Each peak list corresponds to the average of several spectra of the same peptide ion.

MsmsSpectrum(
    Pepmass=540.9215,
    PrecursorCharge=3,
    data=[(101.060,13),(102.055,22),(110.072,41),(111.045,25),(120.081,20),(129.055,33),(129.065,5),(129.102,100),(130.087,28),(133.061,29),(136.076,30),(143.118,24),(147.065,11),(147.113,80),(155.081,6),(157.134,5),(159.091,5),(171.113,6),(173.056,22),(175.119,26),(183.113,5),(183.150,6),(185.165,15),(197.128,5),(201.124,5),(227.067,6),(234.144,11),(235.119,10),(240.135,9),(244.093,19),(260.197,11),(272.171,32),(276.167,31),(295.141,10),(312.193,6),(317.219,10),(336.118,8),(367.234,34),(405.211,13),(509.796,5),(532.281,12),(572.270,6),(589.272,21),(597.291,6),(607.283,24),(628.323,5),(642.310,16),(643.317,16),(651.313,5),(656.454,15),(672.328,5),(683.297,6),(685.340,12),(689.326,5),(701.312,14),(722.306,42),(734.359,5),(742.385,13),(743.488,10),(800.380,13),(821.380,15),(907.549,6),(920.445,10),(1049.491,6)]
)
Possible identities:
- DQAEKEVVDW(ox)ETR, high, 99%
Mods: oxidation on W10 | Molecular formula: C68H105N19O27 | Theoretical neutral mass: 1619.7427 Da | Backbone bonds with an ion: 9 of 12 | From protein: UPF0337 protein YjbJ (yjbJ, P68206)
Labelled peaks:
102.055 imm E
159.091 imm W
175.119 y1
227.067 b2-17
244.093 b2
276.167 y2
295.141 y4-18^2
405.211 y3
572.270 b5
589.272 y4-18
607.283 y4
683.297 b6-18
701.312 b6
722.306 y5
800.380 b7
821.380 y6
920.445 y7
1049.491 y8

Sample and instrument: Species: Escherichia coli. Fragmented using HCD.